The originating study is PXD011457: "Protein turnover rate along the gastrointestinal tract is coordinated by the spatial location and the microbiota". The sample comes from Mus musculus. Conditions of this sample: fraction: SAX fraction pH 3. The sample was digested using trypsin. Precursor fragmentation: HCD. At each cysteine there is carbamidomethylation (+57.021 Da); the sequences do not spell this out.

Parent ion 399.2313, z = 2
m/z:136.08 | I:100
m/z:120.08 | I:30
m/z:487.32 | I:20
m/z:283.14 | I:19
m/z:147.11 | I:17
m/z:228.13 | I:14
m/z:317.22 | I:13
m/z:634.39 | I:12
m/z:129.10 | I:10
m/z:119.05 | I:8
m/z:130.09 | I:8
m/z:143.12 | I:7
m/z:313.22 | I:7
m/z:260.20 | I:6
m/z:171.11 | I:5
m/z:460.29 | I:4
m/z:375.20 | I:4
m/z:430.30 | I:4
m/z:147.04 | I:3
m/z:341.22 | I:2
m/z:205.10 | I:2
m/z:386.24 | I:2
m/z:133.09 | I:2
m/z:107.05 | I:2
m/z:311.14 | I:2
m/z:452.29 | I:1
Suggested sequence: YFGLGLK
How sure: almost certain
Alternative assignments: none in contention
Modifications: none | Explained intensity: 90% | Bonds covered: 6 of 6 | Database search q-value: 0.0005 | Protein: Guanylate-binding protein 7 (Gbp7, Q91Z40) | Precursor neutral mass: 796.448 Da | Stretches of unproven order: none
Fragment ions:
* 147.11 = y1
* 260.20 = y2
* 317.22 = y3
* 430.30 = y4
* 487.32 = y5
* 634.39 = y6
* 311.14 = b2
* 129.10 = y1-H2O
* 130.09 = y1-NH3
* 283.14 = a2
* 143.12 = internal-GL-CO
* 171.11 = internal-GL
* 205.10 = internal-FG
* 228.13 = internal-GLG
* 341.22 = internal-GLGL
* 375.20 = internal-FGLG
* 120.08 = imm(F)
* 136.08 = imm(Y)